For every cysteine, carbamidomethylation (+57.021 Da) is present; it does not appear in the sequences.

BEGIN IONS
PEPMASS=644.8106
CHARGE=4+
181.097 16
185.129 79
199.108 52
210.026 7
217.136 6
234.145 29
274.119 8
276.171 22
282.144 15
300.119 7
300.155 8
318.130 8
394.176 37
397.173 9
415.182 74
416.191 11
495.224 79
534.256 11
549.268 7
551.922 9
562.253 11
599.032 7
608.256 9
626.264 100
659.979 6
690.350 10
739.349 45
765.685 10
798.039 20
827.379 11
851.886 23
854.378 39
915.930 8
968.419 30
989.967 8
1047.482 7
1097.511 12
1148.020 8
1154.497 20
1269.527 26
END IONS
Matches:
* LAPTSDFKATFKDWNDLMTCSK (0.99)
Mods: only the fixed ones | Monoisotopic mass: 2575.2087 Da | Share of listed intensity explained: 70% | Bonds covered: 12 of 21 | Precursor neutral mass: 2575.213 Da
Matched peaks: 181.097: internal PT-H2O, 185.129: b2, 199.108: internal PT, 234.145: y2, 276.171: internal FK, 394.176: y3, 495.224: y4, 608.256: y5-H2O, 626.264: y5, 739.349: y6, 765.685: y19^3+, 798.039: y20^3+, 854.378: y7, 968.419: y8, 1097.511: y18^2+, 1148.020: y19^2+, 1154.497: y9, 1269.527: y10

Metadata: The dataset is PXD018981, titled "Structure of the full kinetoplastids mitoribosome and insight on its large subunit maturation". Species in the dataset: Leishmania tarentolae and Trypanosoma cruzi cruzi. Spectra from Q Exactive.